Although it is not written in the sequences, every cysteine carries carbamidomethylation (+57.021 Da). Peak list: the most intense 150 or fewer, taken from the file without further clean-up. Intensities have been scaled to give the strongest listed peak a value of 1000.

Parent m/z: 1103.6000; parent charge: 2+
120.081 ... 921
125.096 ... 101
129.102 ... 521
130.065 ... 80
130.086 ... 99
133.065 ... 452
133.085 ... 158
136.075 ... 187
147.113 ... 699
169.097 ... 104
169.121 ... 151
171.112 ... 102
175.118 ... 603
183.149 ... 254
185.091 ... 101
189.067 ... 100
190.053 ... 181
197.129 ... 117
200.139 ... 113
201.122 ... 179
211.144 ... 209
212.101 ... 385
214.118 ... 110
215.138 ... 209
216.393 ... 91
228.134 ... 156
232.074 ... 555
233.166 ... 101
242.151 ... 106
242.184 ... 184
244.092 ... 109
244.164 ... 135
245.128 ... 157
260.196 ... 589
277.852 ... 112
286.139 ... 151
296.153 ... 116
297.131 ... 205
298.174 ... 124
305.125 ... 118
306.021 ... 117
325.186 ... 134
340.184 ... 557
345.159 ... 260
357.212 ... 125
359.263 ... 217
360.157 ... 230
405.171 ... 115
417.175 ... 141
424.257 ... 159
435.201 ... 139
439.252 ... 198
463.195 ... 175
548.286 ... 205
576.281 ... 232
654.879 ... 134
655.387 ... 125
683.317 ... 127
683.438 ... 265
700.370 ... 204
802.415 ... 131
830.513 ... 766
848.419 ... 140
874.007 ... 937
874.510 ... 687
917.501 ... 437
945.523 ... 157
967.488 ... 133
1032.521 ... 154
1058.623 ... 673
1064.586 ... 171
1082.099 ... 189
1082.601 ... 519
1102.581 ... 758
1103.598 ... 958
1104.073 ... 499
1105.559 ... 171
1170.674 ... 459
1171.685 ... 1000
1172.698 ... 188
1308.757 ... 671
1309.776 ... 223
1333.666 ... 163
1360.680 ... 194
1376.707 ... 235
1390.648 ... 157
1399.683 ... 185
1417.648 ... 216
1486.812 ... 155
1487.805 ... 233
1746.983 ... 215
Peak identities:
120.081  immonium F
129.102  y1-H2O
130.086  y1-NH3
147.113  y1
232.074  b2
242.184  y2-H2O
260.196  y2
325.186  int PNI
340.184  int PLE
345.159  b3
359.263  y3
360.157  int MLD
424.257  int PNIV
439.252  int LDPL
654.879  y11++
655.387  y11++ 13C
683.438  y6
830.513  y7
874.007  y15++
874.510  y15++ 13C
945.523  y8
1058.623  y9
1103.598  precursor++
1171.685  y10
1172.698  y10 13C
1308.757  y11
1376.707  b12
1746.983  y15
ID: (+43.01)-GMLDPLEVHLLDFPNIVIK
Assignment confidence: high
Also possible: none in contention
PTMs: carbamylation on the N-terminus; Molecular formula: C102H164N24O28S; Backbone bonds with an ion: 12 of 18; Protein: Pre-mRNA-processing-splicing factor 8 (PRPF8, Q6P2Q9); Position in protein: 1867-1885; Taxon: Homo sapiens; Precursor neutral mass: 2205.185 Da

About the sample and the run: The material is from Homo sapiens. Conditions of this sample: run type: fraction series; strain: HEK293; material: cells; dose: 1 mg peptide; fraction: 01. The digestion used trypsin. The experiment used HCD for fragmentation.